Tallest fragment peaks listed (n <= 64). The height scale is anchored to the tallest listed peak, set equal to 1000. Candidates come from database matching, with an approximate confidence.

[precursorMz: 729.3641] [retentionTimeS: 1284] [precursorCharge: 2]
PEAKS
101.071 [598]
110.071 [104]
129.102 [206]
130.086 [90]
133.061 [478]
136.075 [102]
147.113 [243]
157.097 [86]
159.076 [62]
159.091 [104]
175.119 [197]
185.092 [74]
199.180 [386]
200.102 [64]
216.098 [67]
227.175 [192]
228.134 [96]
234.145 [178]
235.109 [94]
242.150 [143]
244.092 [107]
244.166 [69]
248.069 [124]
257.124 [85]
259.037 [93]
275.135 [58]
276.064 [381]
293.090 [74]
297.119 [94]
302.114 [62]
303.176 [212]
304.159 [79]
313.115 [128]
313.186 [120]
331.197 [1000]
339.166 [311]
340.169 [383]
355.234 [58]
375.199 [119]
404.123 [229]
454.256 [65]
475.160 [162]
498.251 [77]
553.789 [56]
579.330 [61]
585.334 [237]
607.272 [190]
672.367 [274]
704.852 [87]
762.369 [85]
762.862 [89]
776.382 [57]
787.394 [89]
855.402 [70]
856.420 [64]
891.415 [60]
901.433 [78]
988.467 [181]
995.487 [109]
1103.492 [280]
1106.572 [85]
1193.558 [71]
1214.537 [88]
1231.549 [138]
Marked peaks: 101.07 is imm(Q) | 175.12 is y1 | 199.18 is a2 | 227.18 is b2 | 304.16 is y2 | 355.23 is b3 | 375.20 is y3 | 585.33 is y5 | 607.27 is y11-H2O^2 | 672.37 is y6 | 787.39 is y7 | 901.43 is y8 | 988.47 is y9 | 1103.49 is y10 | 1214.54 is y11-NH3 | 1231.55 is y11
Sequence: ILQDSNDSPLAER 99%
Chemical formula: C60H100N18O24 | Calculated mass: 1456.7158 Da | Matched intensity: 32% | Bond coverage: 10 of 12 | Source protein: Spindlin-3 (SPIN3, Q5JUX0) | Residues: 188-200 | Protein's organism: Homo sapiens | Measured neutral mass: 1456.714 Da | Residues the ladder does not order: P9-L10

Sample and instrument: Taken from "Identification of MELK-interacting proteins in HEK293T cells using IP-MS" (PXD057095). The origin of the sample is Homo sapiens. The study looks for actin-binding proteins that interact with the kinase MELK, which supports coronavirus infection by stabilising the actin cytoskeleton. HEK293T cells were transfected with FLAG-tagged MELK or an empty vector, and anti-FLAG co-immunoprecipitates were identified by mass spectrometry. Conditions of this sample: strain: HEK293T; material: cell lysate; extract: anti-FLAG immunoprecipitate, 3×FLAG peptide eluate; time: 48 h after transfection. Protein cleavage by trypsin. Mass spectrometer: Q Exactive HF. Fragmentation method: HCD.